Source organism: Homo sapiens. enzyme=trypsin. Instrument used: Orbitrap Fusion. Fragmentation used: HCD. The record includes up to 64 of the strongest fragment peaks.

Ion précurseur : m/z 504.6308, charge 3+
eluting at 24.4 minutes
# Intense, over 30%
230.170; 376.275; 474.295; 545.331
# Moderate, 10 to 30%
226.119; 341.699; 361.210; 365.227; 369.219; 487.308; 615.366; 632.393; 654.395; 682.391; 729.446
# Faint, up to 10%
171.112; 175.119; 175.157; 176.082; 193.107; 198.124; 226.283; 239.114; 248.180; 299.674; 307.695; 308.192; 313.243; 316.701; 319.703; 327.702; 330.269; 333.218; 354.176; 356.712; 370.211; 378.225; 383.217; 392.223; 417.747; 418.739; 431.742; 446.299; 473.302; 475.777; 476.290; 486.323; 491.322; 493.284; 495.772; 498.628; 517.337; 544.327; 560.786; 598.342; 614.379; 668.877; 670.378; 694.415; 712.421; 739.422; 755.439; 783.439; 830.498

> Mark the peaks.
  376.275 y(1)+
  632.393 y(3)+
  316.701 y(3)++
  729.446 y(4)+
  365.227 y(4)++
  830.498 y(5)+
  361.210 b(1)+
  474.295 b(2)+
  545.331 b(3)+
  682.391 b(4)+
  341.699 b(4)++
  783.439 b(5)+
  392.223 b(5)++
  486.323 y(2)-H2O+
  487.308 y(2)-NH3+
  614.379 y(3)-H2O+
  615.366 y(3)-NH3+
  712.421 y(4)-NH3+
  356.712 y(4)-NH3++
  383.217 b(5)-H2O++
  431.742 b(6)-H2O++
  495.772 b(7)-H2O++
  333.218 a(1)+
  446.299 a(2)+
  517.337 a(3)+
  654.395 a(4)+
  755.439 a(5)+
  498.628 p-H2O+++
  198.124 int PQ-CO
  226.119 int PQ
  239.114 int HT
  354.176 int PQQ
  230.170 whole tag

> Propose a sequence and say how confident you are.
[TMT6plex]-MLAHTPQQK[TMT6plex]
Confidence in the match: confident

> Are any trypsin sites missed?
The peptide contains none.